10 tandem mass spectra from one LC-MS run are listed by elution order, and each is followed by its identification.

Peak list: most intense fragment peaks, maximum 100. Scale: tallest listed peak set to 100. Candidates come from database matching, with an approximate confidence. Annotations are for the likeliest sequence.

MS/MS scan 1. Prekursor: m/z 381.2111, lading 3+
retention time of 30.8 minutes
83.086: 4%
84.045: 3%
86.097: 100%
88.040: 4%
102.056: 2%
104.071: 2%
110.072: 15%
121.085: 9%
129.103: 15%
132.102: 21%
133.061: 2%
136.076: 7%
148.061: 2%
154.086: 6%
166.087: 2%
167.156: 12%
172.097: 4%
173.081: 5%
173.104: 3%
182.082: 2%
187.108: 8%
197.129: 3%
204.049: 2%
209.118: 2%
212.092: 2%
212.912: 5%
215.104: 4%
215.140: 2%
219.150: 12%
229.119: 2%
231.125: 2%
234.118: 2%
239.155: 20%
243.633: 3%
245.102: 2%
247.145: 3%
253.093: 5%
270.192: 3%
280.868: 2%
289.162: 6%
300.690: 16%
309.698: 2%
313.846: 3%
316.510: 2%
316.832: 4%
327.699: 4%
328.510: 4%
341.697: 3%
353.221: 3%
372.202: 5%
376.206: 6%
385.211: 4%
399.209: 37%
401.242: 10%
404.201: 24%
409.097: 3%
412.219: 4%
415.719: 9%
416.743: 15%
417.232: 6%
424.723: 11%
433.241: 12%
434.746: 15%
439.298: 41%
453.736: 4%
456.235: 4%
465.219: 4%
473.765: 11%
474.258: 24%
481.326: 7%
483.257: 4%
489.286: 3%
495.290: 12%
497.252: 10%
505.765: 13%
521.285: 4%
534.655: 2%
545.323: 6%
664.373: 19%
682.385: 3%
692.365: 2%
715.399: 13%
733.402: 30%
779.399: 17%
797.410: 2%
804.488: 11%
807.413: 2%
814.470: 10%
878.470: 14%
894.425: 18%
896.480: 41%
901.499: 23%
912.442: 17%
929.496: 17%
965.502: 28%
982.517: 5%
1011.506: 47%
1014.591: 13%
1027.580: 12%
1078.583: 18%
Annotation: 86.097 imm(L/I) | 88.040 imm(D) | 110.072 imm(H) | 132.102 y1 | 209.118 b3²⁺ | 229.119 y2-NH3 | 270.192 b2 | 341.697 b5²⁺ | 399.209 b6²⁺ | 417.232 b3 | 481.326 b4-CH4SO | 497.252 b8-NH3²⁺ | 505.765 b8²⁺ | 545.323 b4 | 664.373 b5-H2O | 682.385 b5 | 779.399 b6-H2O | 797.410 b6 | 878.470 b7-H2O | 896.480 b7
Peptide: RLM(ox)KHDVNL
Posterior probability: 99%
Mass error: +3.6 ppm
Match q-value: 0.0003

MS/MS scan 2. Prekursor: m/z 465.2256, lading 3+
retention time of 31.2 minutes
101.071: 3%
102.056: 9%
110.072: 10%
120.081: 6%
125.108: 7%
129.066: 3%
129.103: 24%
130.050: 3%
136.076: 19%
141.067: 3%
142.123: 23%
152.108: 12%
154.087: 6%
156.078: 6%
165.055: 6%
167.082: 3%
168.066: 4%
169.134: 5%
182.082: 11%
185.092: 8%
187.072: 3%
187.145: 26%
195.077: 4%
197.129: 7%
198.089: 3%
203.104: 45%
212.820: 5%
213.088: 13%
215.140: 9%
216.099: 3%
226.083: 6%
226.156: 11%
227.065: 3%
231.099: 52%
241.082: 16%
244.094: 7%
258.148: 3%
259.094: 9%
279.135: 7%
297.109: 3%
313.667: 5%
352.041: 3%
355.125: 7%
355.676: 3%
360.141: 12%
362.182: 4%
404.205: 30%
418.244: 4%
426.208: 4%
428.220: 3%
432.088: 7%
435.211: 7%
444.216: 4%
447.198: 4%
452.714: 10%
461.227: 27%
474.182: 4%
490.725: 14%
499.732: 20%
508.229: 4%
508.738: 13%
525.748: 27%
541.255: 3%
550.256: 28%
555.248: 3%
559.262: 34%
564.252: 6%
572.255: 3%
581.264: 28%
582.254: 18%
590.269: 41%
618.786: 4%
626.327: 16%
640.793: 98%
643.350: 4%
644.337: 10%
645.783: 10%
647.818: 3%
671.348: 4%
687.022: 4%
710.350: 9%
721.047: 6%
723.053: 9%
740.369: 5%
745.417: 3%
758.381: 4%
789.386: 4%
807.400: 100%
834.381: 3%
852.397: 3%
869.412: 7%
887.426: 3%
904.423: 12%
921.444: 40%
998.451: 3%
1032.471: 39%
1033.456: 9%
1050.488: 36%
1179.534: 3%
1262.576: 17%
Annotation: 102.056 imm(E) | 136.076 imm(Y) | 182.082 y1 | 187.145 a2 | 197.129 b2-H2O | 203.104 TE-CO internal | 213.088 TE-H2O internal | 215.140 b2 | 216.099 EN-CO internal | 226.083 EN-H2O internal | 226.156 PK internal | 231.099 TE internal | 241.082 EE-H2O internal | 244.094 EN internal | 259.094 EE internal | 297.109 y2 | 355.676 y5²⁺ | 360.141 TEE internal | 404.205 y6²⁺ | 452.714 y7-NH3²⁺ | 461.227 y7²⁺ | 474.182 TEEN internal | 525.748 y8²⁺ | 581.264 y9-H2O²⁺ | 582.254 y4 | 590.269 y9²⁺ | 626.327 PKRED internal | 640.793 y10²⁺ | 710.350 y5 | 789.386 y6-H2O | 807.400 y6 | 904.423 y7-NH3 | 921.444 y7 | 1032.471 y8-H2O | 1033.456 y8-NH3 | 1050.488 y8 | 1179.534 y9 | 1262.576 y10-H2O
Peptide: LTEENPKREDY
Posterior probability: 99%
Mass error: +2.0 ppm
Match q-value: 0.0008

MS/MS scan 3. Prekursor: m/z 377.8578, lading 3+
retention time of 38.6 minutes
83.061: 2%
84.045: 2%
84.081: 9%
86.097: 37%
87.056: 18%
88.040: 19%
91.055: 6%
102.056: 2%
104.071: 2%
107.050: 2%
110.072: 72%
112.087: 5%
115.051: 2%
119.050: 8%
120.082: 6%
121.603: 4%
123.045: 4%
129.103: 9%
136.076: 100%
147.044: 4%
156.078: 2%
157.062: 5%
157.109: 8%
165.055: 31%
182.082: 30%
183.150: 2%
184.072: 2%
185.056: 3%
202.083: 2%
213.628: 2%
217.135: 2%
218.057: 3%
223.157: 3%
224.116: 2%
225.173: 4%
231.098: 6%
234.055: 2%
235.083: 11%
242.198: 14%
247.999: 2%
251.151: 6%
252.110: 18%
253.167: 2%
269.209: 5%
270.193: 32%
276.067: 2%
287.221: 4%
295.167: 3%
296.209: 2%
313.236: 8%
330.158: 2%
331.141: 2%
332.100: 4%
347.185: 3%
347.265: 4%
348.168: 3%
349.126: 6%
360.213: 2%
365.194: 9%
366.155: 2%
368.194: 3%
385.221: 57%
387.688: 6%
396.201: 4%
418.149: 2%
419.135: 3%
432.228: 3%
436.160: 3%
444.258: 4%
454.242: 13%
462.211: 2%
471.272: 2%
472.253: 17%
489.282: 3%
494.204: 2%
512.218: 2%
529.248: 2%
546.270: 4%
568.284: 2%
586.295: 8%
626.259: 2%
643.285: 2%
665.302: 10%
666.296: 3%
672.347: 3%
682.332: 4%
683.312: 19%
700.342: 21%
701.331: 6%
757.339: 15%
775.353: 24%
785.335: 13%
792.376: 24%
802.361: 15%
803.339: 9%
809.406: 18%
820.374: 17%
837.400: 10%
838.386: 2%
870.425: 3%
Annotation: 86.097 imm(L/I) | 87.056 imm(N) | 88.040 imm(D) | 110.072 imm(H) | 112.087 imm(R-NH3) | 136.076 imm(Y) | 182.082 y1 | 184.072 SN-H2O internal | 202.083 SN internal | 223.157 HL-CO internal | 224.116 NH-CO internal | 242.198 a2 | 251.151 HL internal | 252.110 NH internal | 253.167 b2-NH3 | 270.193 b2 | 295.167 y2 | 365.194 NHL internal | 366.155 NNH internal | 368.194 b3-NH3 | 385.221 b3 | 432.228 y3 | 444.258 a4 | 454.242 b4-H2O | 472.253 b4 | 529.248 y4-NH3 | 546.270 y4 | 568.284 b5-H2O | 586.295 b5 | 643.285 y5-NH3 | 672.347 a6 | 682.332 b6-H2O | 683.312 b6-NH3 | 700.342 b6 | 809.406 a7 | 820.374 b7-NH3 | 837.400 b7
Peptide: RLDSNNHLY
Posterior probability: 99%
Mass error: +4.1 ppm
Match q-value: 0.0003

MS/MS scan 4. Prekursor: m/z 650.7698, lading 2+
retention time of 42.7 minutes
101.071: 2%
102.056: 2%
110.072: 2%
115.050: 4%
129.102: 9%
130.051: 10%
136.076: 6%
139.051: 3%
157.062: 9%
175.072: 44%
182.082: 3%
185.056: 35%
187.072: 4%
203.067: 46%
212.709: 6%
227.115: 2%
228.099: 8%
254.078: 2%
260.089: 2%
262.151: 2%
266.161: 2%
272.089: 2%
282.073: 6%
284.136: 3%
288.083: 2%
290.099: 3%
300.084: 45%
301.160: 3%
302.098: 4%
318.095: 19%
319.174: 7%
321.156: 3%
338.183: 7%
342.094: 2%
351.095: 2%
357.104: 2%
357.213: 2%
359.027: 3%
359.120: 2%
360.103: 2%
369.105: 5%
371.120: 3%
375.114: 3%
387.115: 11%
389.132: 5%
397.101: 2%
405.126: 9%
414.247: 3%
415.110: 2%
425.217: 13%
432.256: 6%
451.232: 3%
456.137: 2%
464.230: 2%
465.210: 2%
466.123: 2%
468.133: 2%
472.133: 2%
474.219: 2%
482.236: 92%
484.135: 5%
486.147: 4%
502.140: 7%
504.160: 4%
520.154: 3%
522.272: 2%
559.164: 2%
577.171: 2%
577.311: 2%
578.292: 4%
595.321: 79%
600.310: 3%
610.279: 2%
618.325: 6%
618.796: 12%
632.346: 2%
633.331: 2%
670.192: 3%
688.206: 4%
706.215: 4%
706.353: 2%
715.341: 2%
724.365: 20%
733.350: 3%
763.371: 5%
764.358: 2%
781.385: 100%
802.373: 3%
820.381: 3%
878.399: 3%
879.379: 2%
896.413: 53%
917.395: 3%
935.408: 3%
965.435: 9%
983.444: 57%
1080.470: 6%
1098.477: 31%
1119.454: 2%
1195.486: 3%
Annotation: 102.056 imm(E) | 136.076 imm(Y) | 175.072 a2 | 182.082 y1 | 185.056 b2-H2O | 187.072 GE internal | 203.067 b2 | 260.089 SDG internal | 290.099 a3 | 300.084 b3-H2O | 301.160 GSR internal | 302.098 DGE internal | 318.095 b3 | 321.156 y2-NH3 | 338.183 y2 | 375.114 DSDG internal | 387.115 b4-H2O | 389.132 SDGE internal | 405.126 b4 | 414.247 LGSR internal | 425.217 y3 | 464.230 y4-H2O | 465.210 y4-NH3 | 482.236 y4 | 502.140 b5-H2O | 520.154 b5 | 559.164 b6-H2O | 577.171 b6 | 577.311 y5-H2O | 578.292 y5-NH3 | 595.321 y5 | 688.206 b7-H2O | 706.215 b7 | 706.353 y6-H2O | 724.365 y6 | 763.371 y7-H2O | 764.358 y7-NH3 | 781.385 y7 | 878.399 y8-H2O | 879.379 y8-NH3 | 896.413 y8 | 965.435 y9-H2O | 983.444 y9 | 1080.470 y10-H2O | 1098.477 y10 | 1119.454 b11
Peptide: DSDSDGELGSRY
Posterior probability: 99%
Mass error: +2.7 ppm
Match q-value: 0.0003

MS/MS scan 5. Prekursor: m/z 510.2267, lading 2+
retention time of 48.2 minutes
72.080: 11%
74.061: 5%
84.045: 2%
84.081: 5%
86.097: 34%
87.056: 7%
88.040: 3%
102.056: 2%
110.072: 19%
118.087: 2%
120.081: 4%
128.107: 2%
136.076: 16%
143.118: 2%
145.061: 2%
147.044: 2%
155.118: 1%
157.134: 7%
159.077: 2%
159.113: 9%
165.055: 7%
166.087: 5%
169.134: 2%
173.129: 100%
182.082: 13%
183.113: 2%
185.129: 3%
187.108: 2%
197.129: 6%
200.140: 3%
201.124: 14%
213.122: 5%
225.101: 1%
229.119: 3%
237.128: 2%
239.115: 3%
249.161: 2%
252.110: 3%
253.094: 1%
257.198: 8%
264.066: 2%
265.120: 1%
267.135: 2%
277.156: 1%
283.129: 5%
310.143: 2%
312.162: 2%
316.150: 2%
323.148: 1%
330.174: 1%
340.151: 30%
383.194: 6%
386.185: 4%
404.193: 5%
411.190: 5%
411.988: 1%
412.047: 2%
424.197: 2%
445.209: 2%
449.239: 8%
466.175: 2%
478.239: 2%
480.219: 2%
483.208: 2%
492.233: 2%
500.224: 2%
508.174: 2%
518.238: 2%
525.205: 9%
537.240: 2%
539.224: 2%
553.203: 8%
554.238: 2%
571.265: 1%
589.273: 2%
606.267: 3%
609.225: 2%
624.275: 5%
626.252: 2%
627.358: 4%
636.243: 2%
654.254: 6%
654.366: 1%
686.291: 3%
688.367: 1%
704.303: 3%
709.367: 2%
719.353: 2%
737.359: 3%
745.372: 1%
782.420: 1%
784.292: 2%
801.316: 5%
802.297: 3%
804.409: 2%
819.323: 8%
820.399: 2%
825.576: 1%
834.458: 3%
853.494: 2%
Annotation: 74.061 imm(T) | 86.097 imm(L/I) | 87.056 imm(N) | 88.040 imm(D) | 110.072 imm(H) | 120.081 imm(F) | 166.087 y1 | 173.129 a2 | 183.113 b2-H2O | 201.124 b2 | 229.119 LD internal | 239.115 HT internal | 252.110 NH internal | 267.135 y2 | 316.150 b3 | 323.148 ANH internal | 386.185 y3-H2O | 404.193 y3 | 424.197 ANHT internal | 500.224 y4-H2O | 518.238 y4 | 571.265 y5-H2O | 589.273 y5 | 686.291 y6-H2O | 704.303 y6 | 801.316 y7-H2O | 802.297 y7-NH3 | 819.323 y7
Peptide: SLDDANHTF
Posterior probability: 99%
Mass error: +3.2 ppm
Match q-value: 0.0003

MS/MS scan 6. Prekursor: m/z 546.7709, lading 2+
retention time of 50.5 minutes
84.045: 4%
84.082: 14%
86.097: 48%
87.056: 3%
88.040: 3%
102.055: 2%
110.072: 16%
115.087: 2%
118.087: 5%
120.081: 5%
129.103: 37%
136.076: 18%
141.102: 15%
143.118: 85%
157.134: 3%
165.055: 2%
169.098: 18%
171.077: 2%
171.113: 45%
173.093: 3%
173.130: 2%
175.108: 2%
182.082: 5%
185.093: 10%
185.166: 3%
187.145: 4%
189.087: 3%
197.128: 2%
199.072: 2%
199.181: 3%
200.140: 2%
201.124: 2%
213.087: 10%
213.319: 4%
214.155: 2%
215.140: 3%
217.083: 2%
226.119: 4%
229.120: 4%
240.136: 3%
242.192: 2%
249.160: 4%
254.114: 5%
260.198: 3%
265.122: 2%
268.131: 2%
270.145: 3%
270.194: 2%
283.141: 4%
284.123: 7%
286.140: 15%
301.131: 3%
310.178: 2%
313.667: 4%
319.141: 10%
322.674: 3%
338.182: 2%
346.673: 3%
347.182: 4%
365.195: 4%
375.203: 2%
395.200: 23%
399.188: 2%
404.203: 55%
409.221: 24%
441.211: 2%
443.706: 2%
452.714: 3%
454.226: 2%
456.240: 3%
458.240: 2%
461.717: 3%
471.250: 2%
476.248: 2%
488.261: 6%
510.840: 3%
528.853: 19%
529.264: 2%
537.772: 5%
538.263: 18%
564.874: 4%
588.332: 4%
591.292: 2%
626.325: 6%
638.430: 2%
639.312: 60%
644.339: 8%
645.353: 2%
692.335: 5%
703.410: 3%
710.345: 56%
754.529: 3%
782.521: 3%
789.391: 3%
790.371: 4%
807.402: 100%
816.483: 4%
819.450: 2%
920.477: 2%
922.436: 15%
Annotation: 84.045 imm(E-H2O) | 86.097 imm(L/I) | 88.040 imm(D) | 102.055 imm(E) | 136.076 imm(Y) | 141.102 PA-CO internal | 143.118 a2 | 169.098 PA internal | 171.113 b2 | 173.093 AT internal | 182.082 y1 | 185.093 DP-CO internal | 201.124 LD-CO internal | 213.087 DP internal | 229.120 LD internal | 268.131 b3-H2O | 270.145 PAT internal | 284.123 DPA internal | 286.140 b3 | 338.182 y2 | 346.673 y6-H2O²⁺ | 395.200 y7-H2O²⁺ | 399.188 PATE internal | 404.203 y7²⁺ | 409.221 y3 | 452.714 y8-H2O²⁺ | 454.226 b5 | 458.240 TEAR internal | 461.717 y8²⁺ | 538.263 y4 | 626.325 PATEAR internal | 639.312 y5 | 692.335 y6-H2O | 710.345 y6 | 789.391 y7-H2O | 790.371 y7-NH3 | 807.402 y7 | 922.436 y8
Peptide: GLDPATEARY
Posterior probability: 99%
Mass error: +2.3 ppm
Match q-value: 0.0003

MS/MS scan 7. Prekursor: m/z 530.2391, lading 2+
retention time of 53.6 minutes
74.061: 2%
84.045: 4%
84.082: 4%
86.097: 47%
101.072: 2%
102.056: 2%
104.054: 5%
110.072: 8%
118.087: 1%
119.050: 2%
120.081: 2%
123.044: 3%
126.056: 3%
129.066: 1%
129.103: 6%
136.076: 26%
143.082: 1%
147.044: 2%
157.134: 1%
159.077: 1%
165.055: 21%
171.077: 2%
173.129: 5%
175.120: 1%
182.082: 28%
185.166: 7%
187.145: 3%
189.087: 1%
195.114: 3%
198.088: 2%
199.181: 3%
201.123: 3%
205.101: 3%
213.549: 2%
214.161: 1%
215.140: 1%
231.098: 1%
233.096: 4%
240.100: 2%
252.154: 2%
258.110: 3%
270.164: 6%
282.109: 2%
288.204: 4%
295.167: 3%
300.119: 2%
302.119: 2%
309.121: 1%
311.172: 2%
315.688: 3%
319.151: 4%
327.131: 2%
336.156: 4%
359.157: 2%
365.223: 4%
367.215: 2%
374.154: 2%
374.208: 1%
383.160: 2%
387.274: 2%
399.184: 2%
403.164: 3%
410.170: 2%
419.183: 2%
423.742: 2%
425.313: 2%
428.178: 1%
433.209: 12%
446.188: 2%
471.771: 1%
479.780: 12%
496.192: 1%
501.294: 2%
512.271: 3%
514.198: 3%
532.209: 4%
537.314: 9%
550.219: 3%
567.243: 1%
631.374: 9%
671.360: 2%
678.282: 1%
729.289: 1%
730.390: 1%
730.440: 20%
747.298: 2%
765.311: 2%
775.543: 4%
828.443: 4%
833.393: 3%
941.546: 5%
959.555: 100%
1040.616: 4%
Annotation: 74.061 imm(T) | 84.045 imm(E-H2O) | 86.097 imm(L/I) | 101.072 imm(Q) | 102.056 imm(E) | 104.054 imm(M) | 136.076 imm(Y) | 182.082 y1 | 205.101 a2 | 233.096 b2 | 295.167 y2 | 302.119 b3-H2O | 359.157 TEQ internal | 403.164 b4-H2O | 446.188 STEQ internal | 532.209 b5-H2O | 550.219 b5 | 678.282 b6 | 747.298 b7-H2O | 765.311 b7
Peptide: MTSTEQSLY
Posterior probability: 98%
Mass error: +4.4 ppm
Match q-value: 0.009

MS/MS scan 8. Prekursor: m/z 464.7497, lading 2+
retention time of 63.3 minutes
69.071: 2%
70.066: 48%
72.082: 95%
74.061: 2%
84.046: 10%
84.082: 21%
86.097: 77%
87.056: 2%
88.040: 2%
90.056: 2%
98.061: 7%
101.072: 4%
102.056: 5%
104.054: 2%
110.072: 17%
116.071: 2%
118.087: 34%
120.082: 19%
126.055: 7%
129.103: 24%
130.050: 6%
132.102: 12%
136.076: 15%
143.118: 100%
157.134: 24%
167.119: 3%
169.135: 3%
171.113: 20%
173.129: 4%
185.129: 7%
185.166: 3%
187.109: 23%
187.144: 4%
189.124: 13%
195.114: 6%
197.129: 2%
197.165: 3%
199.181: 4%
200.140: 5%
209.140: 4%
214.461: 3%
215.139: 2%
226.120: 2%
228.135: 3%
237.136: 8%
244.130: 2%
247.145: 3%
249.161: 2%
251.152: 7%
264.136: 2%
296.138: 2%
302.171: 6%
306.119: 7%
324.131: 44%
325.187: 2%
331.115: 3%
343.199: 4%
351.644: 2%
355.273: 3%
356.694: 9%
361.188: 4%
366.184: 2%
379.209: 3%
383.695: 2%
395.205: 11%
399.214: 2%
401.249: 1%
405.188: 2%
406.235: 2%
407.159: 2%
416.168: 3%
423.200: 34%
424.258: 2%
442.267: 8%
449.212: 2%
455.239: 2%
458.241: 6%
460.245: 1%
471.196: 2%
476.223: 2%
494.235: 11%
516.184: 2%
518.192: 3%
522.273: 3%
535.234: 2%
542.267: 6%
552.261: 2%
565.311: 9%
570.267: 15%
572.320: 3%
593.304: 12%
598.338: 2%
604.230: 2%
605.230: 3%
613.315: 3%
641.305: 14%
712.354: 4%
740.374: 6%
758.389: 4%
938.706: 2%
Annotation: 72.082 imm(V) | 84.046 imm(E-H2O) | 102.056 imm(E) | 110.072 imm(H) | 118.087 y1 | 120.082 imm(F) | 143.118 a2 | 171.113 b2 | 189.124 y2 | 200.140 a3 | 228.135 b3 | 306.119 GEH-H2O internal | 324.131 GEH internal | 423.200 VGEH internal | 455.239 HVFA internal | 476.223 b5-H2O | 494.235 b5 | 565.311 a6 | 572.320 y5 | 593.304 b6 | 740.374 b7 | 758.389 y7
Peptide: AVGEHVFAV
Posterior probability: 99%
Mass error: +3.7 ppm
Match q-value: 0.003

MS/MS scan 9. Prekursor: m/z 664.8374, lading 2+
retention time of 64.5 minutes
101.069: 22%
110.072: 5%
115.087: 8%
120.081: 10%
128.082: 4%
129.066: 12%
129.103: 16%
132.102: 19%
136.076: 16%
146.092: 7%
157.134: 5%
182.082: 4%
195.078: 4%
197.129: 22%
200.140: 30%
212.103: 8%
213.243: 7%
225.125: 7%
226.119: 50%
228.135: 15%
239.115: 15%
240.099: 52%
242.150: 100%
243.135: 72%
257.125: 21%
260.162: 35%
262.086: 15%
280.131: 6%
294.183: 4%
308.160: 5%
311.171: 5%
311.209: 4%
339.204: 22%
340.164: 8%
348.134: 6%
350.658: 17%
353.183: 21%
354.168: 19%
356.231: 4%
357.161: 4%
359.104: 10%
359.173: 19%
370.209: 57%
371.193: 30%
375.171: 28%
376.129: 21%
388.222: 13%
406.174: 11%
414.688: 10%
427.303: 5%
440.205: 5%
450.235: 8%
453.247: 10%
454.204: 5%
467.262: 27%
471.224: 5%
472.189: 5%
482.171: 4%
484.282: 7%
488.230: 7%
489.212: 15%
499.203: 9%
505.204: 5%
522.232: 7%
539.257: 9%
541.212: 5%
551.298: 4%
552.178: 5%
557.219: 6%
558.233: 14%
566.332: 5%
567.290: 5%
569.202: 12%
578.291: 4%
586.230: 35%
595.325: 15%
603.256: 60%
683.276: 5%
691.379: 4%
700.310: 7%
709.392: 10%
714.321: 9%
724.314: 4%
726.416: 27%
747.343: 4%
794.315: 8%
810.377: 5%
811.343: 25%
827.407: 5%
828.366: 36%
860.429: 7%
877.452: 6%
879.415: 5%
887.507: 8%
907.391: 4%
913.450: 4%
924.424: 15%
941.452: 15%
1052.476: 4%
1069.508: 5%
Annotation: 132.102 y1 | 200.140 a2 | 228.135 b2 | 242.150 y2-H2O | 243.135 y2-NH3 | 260.162 y2 | 311.171 b3-CH4SO | 339.204 PQI internal | 340.164 NPQ internal | 357.161 b3-H2O | 370.209 y3-H2O | 371.193 y3-NH3 | 375.171 b3 | 376.129 M(ox)NN internal | 388.222 y3 | 453.247 NPQI internal | 454.204 NNPQ internal | 467.262 PQIQ internal | 472.189 b4-NH3 | 484.282 y4-NH3 | 489.212 b4 | 539.257 b5-CH4SO | 586.230 b5-NH3 | 595.325 PQIQQ internal | 603.256 b5 | 683.276 b6-NH3 | 700.310 b6 | 709.392 y6-NH3 | 726.416 y6 | 811.343 b7-NH3 | 828.366 b7 | 877.452 b8-CH4SO | 924.424 b8-NH3 | 941.452 b8 | 1052.476 b9-NH3 | 1069.508 b9
Peptide: NLM(ox)NNPQIQQL
Posterior probability: 99%
Mass error: +3.6 ppm
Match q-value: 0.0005

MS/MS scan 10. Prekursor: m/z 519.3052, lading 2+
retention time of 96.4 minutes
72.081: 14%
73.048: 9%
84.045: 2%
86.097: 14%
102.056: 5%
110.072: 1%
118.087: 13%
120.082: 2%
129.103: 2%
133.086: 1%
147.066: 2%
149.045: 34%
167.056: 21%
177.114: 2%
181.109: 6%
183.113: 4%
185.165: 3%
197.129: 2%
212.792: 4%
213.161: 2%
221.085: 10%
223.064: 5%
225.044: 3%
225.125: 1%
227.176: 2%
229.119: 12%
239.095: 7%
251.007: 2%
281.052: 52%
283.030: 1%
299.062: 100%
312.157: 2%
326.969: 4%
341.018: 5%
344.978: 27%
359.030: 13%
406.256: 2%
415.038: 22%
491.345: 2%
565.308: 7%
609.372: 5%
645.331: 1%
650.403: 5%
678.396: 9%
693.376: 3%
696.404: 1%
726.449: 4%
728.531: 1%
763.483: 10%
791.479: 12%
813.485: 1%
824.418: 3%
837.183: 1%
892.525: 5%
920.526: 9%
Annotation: 72.081 imm(V) | 84.045 a1 | 86.097 imm(L/I) | 102.056 imm(E) | 118.087 y1 | 197.129 a2 | 225.125 b2 | 229.119 y2-H2O | 312.157 b3 | 565.308 b5 | 609.372 PRLLE internal | 650.403 a6 | 678.396 b6 | 726.449 y6 | 763.483 a7 | 791.479 b7 | 813.485 y7 | 892.525 a8 | 920.526 b8
Peptide: (pyro)-QLSPRLLEV
Posterior probability: 99%
Mass error: +4.0 ppm
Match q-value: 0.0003

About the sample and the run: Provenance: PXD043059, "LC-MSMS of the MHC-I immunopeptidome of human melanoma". The sample derives from Homo sapiens. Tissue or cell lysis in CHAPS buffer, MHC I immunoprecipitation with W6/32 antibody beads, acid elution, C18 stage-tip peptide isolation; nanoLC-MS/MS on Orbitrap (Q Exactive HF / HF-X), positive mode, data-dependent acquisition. Sample details: extract: MHC class I immunoprecipitated peptides. Keep in mind that nobody digested this sample with a protease before measuring it.